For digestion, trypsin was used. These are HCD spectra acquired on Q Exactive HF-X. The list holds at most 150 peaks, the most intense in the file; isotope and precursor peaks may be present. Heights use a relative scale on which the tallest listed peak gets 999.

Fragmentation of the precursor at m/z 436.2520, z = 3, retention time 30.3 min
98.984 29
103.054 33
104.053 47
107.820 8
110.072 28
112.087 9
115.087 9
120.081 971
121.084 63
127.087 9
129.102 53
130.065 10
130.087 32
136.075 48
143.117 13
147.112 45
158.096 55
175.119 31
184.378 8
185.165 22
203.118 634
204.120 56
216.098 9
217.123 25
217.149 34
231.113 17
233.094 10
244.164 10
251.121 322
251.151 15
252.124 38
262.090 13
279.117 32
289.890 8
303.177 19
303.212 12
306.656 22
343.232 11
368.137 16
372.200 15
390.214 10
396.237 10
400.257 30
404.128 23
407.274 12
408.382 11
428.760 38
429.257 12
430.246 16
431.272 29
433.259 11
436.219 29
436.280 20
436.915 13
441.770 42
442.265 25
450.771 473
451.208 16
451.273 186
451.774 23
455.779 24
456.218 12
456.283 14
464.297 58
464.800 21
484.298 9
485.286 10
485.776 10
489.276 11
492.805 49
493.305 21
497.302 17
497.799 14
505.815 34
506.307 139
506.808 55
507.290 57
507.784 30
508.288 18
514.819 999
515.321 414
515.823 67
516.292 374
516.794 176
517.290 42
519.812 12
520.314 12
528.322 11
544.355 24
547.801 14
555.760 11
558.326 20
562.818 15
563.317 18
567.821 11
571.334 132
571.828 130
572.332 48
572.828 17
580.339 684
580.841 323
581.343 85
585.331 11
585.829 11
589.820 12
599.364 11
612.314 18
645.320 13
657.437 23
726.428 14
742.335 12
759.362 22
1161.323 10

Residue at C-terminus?
Residue: lysine (K).

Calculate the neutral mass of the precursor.
Mass (neutral) 1305.734 Da, computed as (m/z − 1.00728) × 3.

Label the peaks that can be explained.
104.053 [immonium M], 112.087 [immonium R-17], 120.081 [immonium F], 121.084 [immonium F isotope], 129.102 [y1-18], 130.087 [y1-17], 147.112 [y1], 216.098 [int TN], 233.094 [int MT], 251.121 [a2], 252.124 [a2 isotope], 279.117 [b2], 303.212 [y2], 372.200 [int TNR], 407.274 [y6^2+], 430.246 [prec-18^3+], 431.272 [y3], 455.779 [y7-17^2+], 456.283 [y7-17^2+ isotope], 464.297 [y7^2+], 464.800 [y7^2+ isotope], 485.286 [int TNRL], 505.815 [y8-18^2+], 506.307 [y8-17^2+], 506.808 [y8-17^2+ isotope], 514.819 [y8^2+], 515.321 [y8^2+ isotope], 515.823 [y8^2+ 2nd isotope], 544.355 [y4], 571.334 [y9-18^2+], 571.828 [y9-17^2+], 572.332 [y9-17^2+ isotope], 580.339 [y9^2+], 580.841 [y9^2+ isotope], 581.343 [y9^2+ 2nd isotope], 657.437 [y5]

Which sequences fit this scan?
* FMTNRLLQRK	almost certain, 99%